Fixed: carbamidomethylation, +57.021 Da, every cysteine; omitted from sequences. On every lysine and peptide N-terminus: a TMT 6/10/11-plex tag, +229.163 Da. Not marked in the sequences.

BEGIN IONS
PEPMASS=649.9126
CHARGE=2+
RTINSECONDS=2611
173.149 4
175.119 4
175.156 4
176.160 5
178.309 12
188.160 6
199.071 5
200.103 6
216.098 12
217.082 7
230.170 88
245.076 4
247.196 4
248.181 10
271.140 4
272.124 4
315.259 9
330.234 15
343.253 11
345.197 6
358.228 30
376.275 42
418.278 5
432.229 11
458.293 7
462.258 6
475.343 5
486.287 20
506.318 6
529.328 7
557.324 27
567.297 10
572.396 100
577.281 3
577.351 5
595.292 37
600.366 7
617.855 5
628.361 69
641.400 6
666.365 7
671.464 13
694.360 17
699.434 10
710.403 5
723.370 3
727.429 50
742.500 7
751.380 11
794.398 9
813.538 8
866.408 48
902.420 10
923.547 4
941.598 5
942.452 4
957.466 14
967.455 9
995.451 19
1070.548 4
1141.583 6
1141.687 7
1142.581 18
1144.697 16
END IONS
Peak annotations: 376.275 [y1]; 475.343 [y2]; 572.396 [y3]; 671.464 [y4]; 742.500 [y5]; 813.538 [y6]; 941.598 [y7]; 358.228 [b1]; 486.287 [b2]; 557.324 [b3]; 628.361 [b4]; 727.429 [b5]; 923.547 [b7]; 710.403 [b5-NH3]; 330.234 [a1]; 458.293 [a2]; 529.328 [a3]; 600.366 [a4]; 699.434 [a5]; 641.400 [prec-NH3 2+]; 200.103 [internal-QA]; 271.140 [internal-QAA]; 230.170 [cleaved tag]
Putative peptide: QQAAVPVK (confidence 99%)
Chemical formula: C53[13C]8H105N13[15N]2O15; Monoisotopic mass: 1297.8124 Da; Share of listed intensity explained: 57%; Organism: Mus musculus

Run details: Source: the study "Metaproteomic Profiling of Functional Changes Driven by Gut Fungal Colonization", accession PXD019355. The analysed material came from Mus musculus. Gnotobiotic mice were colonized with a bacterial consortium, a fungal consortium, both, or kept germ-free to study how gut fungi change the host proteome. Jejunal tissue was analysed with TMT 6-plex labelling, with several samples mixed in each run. Experimental condition: material: jejunal tissue. Proteolysis was carried out with trypsin. Acquisition details: instrument Orbitrap Fusion Lumos, fragmentation HCD.